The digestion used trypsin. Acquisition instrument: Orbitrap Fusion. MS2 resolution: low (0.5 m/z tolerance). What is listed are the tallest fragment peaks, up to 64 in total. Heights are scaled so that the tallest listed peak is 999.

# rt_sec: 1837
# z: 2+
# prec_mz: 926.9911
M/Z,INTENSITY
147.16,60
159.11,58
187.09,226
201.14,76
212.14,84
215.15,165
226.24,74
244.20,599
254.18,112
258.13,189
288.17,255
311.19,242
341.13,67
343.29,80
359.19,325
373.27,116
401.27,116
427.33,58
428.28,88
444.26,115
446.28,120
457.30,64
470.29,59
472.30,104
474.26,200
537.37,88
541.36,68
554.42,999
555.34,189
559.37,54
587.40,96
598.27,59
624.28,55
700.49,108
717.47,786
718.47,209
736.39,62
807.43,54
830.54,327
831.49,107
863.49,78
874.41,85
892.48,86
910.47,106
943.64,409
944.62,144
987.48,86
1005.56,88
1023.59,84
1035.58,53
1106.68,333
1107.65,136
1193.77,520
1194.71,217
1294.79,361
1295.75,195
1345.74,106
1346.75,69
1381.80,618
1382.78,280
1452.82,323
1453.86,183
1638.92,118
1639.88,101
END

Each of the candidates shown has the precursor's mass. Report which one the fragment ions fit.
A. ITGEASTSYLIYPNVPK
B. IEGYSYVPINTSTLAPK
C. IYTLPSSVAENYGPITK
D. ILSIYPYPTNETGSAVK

A

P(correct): 0.99
Interpreted peaks:
554.42  y5
717.47  y6
1381.80  y12
244.20  y2 or a3
1193.77  y10
943.64  y8
1294.79  y11
1106.68  y9
830.54  y7
1452.82  y13
1382.78  y12 iso1
187.09  a2
1194.71  y10 iso1
718.47  y6 iso1
1295.75  y11 iso1
555.34  y5 iso1
1453.86  y13 iso1
215.15  b2
944.62  y8 iso1
1107.65  y9 iso1
1638.92  y15
373.27  a4
401.27  b4
444.26  a5
254.18  b3-H2O
700.49  y6-NH3
831.49  y7 iso1
910.47  b9
472.30  b5
1639.88  y15 iso1
1005.56  b10-H2O
537.37  y5-NH3
892.48  b9-H2O
1023.59  b10
343.29  y3
226.24  y2-H2O
541.36  b6-H2O
457.30  y4
147.16  y1
559.37  b6